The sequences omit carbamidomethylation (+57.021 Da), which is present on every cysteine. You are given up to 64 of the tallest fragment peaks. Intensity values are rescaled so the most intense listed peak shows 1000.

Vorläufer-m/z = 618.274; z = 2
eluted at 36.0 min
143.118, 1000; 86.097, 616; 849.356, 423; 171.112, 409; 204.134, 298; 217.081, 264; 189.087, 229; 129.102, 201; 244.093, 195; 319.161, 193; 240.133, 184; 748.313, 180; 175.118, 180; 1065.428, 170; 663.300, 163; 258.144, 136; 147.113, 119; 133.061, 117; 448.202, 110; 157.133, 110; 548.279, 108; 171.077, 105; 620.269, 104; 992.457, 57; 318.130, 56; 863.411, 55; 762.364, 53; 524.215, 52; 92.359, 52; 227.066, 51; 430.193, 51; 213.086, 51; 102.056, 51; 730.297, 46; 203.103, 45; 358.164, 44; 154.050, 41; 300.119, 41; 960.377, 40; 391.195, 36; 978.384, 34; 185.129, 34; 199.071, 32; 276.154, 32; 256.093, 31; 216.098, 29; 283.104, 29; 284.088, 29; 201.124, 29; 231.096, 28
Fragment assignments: 147.113 [y1 +K] | 204.134 [y2 +G] | 319.161 [y3 +D] | 448.202 [y4 +E] | 748.313 [y7 +EGN] | 849.356 [y8 +T] | 1065.428 [y10 +SE] | 171.112 [b2 +GL] | 258.144 [b3 +S] | 129.102 [y1-H2O] | 430.193 [y4-H2O] | 730.297 [y7-H2O] | 524.215 [y10-H2O^2+] | 240.133 [b3-H2O] | 143.118 [a2] | 189.087 [int(SE-CO)] | 199.071 [int(SE-H2O)] | 201.124 [int(LS)] | 203.103 [int(ET-CO)] | 213.086 [int(ET-H2O)] | 216.098 [int(NE-CO)] | 217.081 [int(SE)] | 231.096 [int(ET)] | 244.093 [int(NE)] | 300.119 [int(SET-H2O)] | 318.130 [int(SET)] | 86.097 [Imm-L/I] | 102.056 [Imm-E]
Possible sequences:
1) GLSETEGNEDGK, probability 99%
Modifications: none; Calculated monoisotopic mass: 1234.5313 Da; Share of listed intensity explained: 78%; Backbone bonds with an ion: 8 of 11; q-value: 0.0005; Protein match: CBM20 domain-containing protein (GLYMA_10G298000, A0A0R0I7Q2); Position in protein: 596-607; Taxon: Glycine max; Order taken from the database: G1-L2, E6-N8

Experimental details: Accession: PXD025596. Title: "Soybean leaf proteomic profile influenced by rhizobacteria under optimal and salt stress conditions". The analysed material came from Glycine max. Sample details: material: leaf; setting: growth chamber, vermiculite; time: 28 days after planting. Cleavage enzyme: trypsin. Which instrument? Q Exactive HF.